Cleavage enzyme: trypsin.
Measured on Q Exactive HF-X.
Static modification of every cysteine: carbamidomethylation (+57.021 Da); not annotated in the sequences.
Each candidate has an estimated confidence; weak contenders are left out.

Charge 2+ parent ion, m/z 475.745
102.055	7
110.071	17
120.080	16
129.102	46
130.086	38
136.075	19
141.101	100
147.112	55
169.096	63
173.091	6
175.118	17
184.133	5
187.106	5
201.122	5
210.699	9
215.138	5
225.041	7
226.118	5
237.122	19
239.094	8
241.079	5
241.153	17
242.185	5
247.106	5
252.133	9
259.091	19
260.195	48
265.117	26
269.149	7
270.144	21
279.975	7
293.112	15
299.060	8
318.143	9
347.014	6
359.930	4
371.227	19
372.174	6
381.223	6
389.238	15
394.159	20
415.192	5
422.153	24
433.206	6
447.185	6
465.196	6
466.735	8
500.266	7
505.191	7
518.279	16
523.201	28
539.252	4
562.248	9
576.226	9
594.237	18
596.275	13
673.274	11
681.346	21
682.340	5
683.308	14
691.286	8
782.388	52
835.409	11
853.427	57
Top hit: PATYEEIK
ID confidence: secure, 99%
Could also be: n/a
PTMs: none | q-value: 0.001 | Residues whose order the peaks leave open: none
Matched peaks:
102.055	7 = immonium E
110.071	17 = none
120.080	16 = none
129.102	46 = y1-H2O
130.086	38 = y1-NH3
136.075	19 = immonium Y
141.101	100 = a2
147.112	55 = y1
169.096	63 = b2
173.091	6 = AT internal
175.118	17 = none
184.133	5 = none
187.106	5 = none
201.122	5 = none
210.699	9 = none
215.138	5 = none
225.041	7 = none
226.118	5 = none
237.122	19 = TY-CO internal
239.094	8 = none
241.079	5 = EE-H2O internal
241.153	17 = none
242.185	5 = y2-H2O
247.106	5 = TY-H2O internal
252.133	9 = b3-H2O
259.091	19 = EE internal
260.195	48 = y2
265.117	26 = TY internal
269.149	7 = none
270.144	21 = b3
279.975	7 = none
293.112	15 = YE internal
299.060	8 = none
318.143	9 = none
347.014	6 = none
359.930	4 = none
371.227	19 = y3-H2O
372.174	6 = EEI internal
381.223	6 = none
389.238	15 = y3
394.159	20 = TYE internal
415.192	5 = b4-H2O
422.153	24 = YEE internal
433.206	6 = b4
447.185	6 = none
465.196	6 = ATYE internal
466.735	8 = precursor-H2O++
500.266	7 = y4-H2O
505.191	7 = none
518.279	16 = y4
523.201	28 = TYEE internal
539.252	4 = none
562.248	9 = b5
576.226	9 = none
594.237	18 = none
596.275	13 = none
673.274	11 = b6-H2O
681.346	21 = y5
682.340	5 = none
683.308	14 = none
691.286	8 = b6
782.388	52 = y6
835.409	11 = y7-H2O
853.427	57 = y7